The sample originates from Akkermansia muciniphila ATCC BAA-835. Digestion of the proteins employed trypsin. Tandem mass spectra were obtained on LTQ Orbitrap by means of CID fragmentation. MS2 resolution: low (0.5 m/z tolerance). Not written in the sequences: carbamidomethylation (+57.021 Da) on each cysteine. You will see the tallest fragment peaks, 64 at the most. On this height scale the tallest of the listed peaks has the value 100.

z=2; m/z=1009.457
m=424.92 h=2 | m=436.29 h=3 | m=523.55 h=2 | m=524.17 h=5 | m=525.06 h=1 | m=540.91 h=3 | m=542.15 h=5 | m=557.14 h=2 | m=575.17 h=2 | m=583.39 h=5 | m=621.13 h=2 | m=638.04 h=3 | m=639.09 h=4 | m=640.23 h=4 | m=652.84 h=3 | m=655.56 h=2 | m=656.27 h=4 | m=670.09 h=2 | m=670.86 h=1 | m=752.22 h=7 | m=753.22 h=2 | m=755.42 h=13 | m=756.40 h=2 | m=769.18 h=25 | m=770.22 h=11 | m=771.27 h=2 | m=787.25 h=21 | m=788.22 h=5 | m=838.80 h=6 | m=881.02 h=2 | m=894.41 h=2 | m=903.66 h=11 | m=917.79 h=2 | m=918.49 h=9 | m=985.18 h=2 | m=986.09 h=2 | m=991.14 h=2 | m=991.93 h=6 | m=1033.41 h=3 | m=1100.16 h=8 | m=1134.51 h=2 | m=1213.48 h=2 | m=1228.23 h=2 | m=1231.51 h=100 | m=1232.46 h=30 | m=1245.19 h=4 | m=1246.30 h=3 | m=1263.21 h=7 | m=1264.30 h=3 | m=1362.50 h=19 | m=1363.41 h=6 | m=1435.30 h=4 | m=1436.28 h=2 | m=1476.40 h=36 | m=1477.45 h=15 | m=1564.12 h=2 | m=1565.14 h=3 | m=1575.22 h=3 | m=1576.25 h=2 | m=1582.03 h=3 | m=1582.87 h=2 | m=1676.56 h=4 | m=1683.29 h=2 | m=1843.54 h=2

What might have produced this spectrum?
LVETVNMPTDYGDFTCR, 99%

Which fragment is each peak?
436.29 (y3) | 755.42 (y6) | 918.49 (y7) | 1033.41 (y8) | 1134.51 (y9) | 1231.51 (y10) | 1362.50 (y11) | 1476.40 (y12) | 1676.56 (y14) | 838.80 (y14++) | 903.66 (y15++) | 542.15 (b5) | 656.27 (b6) | 787.25 (b7) | 1213.48 (y10-H2O) | 524.17 (b5-H2O) | 638.04 (b6-H2O) | 639.09 (b6-NH3) | 769.18 (b7-H2O) | 525.06 (b5-H2O M+1) | 756.40 (y6 M+1) | 1232.46 (y10 M+1) | 1363.41 (y11 M+1) | 1477.45 (y12 M+1)